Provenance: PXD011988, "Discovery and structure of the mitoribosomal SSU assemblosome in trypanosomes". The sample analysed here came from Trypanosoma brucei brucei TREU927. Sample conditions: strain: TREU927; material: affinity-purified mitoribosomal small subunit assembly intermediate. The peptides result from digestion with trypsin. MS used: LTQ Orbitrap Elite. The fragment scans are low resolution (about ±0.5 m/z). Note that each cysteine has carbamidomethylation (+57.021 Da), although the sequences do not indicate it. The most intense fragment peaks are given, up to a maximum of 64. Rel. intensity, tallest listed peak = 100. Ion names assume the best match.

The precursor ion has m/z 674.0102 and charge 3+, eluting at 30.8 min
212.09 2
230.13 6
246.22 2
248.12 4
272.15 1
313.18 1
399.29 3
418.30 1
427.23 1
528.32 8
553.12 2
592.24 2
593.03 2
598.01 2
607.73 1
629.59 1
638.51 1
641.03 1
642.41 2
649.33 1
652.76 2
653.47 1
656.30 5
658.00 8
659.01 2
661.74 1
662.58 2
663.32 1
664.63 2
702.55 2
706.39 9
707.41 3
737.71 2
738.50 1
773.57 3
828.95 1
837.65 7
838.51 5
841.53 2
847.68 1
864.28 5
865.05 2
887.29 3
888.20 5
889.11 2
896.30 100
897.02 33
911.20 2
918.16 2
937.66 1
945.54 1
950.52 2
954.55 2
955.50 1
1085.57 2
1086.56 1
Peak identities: 706.39 y6, 837.65 y7, 896.30 y15^2+, 230.13 b2, 658.00 b11^2+, 888.20 b15^2+, 707.41 y6 isotope, 838.51 y7 isotope
Rank 1: TKPSKPWNMLMPTM[+15.9949]DVK
Confidence: 0.85
Modifications: oxidation on M14
Elemental formula: C89H146N22O25S3
Monoisotopic mass: 2018.9992 Da
Mass error: +4.8 ppm
Intensity explained: 53%
Organism: Trypanosoma brucei
Observed mass: 2019.009 Da
Order not fixed by the main ion series: T1-K2, P3-L10, P12-D15, V16-K17